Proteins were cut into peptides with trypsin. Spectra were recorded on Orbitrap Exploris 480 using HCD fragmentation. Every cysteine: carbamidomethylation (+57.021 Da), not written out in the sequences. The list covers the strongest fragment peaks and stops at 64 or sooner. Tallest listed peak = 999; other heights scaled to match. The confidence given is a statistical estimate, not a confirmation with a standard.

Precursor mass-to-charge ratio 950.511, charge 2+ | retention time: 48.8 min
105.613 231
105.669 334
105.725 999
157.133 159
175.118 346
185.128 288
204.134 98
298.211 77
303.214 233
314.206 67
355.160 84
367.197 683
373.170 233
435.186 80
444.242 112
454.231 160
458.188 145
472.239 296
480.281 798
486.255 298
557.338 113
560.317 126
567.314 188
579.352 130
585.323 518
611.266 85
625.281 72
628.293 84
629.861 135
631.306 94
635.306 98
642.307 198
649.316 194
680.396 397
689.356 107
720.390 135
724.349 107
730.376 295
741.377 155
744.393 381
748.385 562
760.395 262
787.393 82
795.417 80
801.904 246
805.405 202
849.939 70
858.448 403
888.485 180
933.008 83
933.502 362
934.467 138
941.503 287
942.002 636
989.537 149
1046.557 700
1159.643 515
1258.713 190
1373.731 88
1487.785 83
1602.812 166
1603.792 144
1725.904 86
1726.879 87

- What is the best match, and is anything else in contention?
  AIIDNDVLGTKAEQEKR
Reliability: very strong
Also possible: -

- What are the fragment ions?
  - 157.133: a2
- 175.118: y1
- 185.128: b2
- 298.211: b3
- 303.214: y2
- 458.188: int. IDND
- 560.317: y4
- 625.281: b6-NH3
- 629.861: y11++
- 642.307: b6
- 689.356: y5
- 724.349: b7-NH3
- 741.377: b7
- 744.393: y13++
- 760.395: y6
- 801.904: y14++
- 849.939: y15-NH3++
- 858.448: y15++
- 888.485: y7
- 941.503: precursor-H2O++
- 942.002: precursor-NH3++
- 989.537: y8
- 1046.557: y9
- 1159.643: y10
- 1258.713: y11
- 1373.731: y12
- 1487.785: y13
- 1602.812: y14
- 1725.904: b16